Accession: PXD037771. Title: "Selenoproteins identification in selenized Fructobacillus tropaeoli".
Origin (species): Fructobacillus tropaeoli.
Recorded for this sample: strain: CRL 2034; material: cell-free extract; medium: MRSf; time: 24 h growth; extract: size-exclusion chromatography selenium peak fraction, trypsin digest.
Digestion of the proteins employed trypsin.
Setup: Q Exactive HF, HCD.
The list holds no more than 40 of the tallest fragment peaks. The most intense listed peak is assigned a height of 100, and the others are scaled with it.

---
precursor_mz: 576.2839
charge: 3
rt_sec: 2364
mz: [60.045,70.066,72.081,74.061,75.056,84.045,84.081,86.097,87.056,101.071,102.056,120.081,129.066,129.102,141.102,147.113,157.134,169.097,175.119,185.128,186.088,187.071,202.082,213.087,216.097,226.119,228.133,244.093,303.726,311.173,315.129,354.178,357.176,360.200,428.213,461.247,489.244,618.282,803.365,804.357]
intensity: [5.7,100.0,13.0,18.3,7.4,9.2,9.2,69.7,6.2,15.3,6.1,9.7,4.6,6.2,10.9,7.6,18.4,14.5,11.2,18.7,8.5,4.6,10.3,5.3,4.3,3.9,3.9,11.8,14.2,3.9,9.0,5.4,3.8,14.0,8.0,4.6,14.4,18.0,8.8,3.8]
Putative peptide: LADQLNTPAGQEEGQR
Posterior probability: 90%
Close rivals: none close
Elemental formula: C70H115N23O28 | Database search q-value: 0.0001 | From protein: HD domain protein (FTRO_0080450, A0A3F3H2I5) | Precursor neutral mass: 1725.830 Da
Fragment assignments:
mz,ion
70.07,Imm-P
74.06,Imm-T
84.05,Imm-E-H2O
86.10,Imm-L/I
87.06,Imm-N
101.07,Imm-Q
102.06,Imm-E
129.07,int. AG
141.10,int. PA-CO
157.13,a2
169.10,int. PA
175.12,y1
185.13,b2
186.09,int. GQ
187.07,int. AD
216.10,int. NT
226.12,int. PAG
228.13,int. LN
244.09,int. DQ
315.13,int. ADQ
354.18,int. PAGQ
357.18,int. DQL
360.20,y3
428.21,b4
489.24,y4
618.28,y5
803.37,y7